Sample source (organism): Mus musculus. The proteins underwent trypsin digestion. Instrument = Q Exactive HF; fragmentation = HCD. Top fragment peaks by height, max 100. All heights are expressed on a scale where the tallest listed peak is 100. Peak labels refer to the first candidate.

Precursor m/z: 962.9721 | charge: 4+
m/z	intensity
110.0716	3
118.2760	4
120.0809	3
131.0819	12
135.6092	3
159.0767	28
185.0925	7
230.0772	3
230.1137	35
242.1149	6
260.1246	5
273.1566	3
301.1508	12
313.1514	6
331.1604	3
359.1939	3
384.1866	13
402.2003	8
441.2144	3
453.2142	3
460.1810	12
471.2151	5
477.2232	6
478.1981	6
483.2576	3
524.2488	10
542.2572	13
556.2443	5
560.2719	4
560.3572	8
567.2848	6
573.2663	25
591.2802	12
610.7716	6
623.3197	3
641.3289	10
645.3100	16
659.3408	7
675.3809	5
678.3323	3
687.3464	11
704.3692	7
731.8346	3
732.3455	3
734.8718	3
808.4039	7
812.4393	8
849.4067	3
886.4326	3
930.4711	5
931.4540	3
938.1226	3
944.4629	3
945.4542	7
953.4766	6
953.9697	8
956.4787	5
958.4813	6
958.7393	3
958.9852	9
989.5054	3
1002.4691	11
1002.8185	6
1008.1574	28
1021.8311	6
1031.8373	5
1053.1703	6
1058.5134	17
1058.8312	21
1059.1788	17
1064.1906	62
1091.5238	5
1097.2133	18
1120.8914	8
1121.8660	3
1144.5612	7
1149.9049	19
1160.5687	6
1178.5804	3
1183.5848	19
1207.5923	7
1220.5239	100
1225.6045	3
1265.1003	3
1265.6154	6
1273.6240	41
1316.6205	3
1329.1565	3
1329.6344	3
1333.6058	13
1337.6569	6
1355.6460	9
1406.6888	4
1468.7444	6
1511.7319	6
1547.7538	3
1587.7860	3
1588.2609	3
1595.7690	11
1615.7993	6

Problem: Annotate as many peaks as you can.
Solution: 560.3572 (y5), 675.3809 (y6 +D), 812.4393 (y7 +H), 1355.6460 (y11), 678.3323 (y11 2+), 1468.7444 (y12 +I), 734.8718 (y12 2+), 1615.7993 (y13 +F), 808.4039 (y13 2+), 1160.5687 (y19 2+), 1273.6240 (y21 2+ +PE), 849.4067 (y21 3+), 1337.6569 (y22 2+ +Q), 1511.7319 (y25 2+ +PNH), 1008.1574 (y25 3+), 1031.8373 (y26 3+ +A), 1595.7690 (y27 2+ +P), 1064.1906 (y27 3+), 1097.2133 (y28 3+ +V), 1120.8914 (y29 3+ +A), 1149.9049 (y30 3+ +S), 1183.5848 (y31 3+ +T), 159.0767 (b2 +SA), 230.1137 (b3 +A), 301.1508 (b4 +A), 402.2003 (b5 +T), 560.2719 (b7 +SA), 659.3408 (b8 +V), 1587.7860 (b29 2+), 1058.8312 (b29 3+), 1265.1003 (y21-NH3 2+), 1329.1565 (y22-NH3 2+), 384.1866 (b5-H2O), 471.2151 (b6-H2O), 542.2572 (b7-H2O), 641.3289 (b8-H2O), 931.4540 (b19-NH3 2+), 131.0819 (a2), 273.1566 (a4), 958.4813 (p-H2O 4+), 242.1149 (ATS-H2O internal), 260.1246 (ATS internal), 331.1604 (AATS internal), 359.1939 (TSAV internal), 477.2232 (PNHQ internal), 645.3100 (PAPNHQ internal), 110.0716 (immonium H), 120.0809 (immonium F), 958.7393 (p-H2O 4+ M+1), 958.9852 (p-H2O 4+ M+2)

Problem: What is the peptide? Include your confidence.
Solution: SAAATSAVPAPNHQPEVFCNQIFINNEWHDAVSRK, 0.99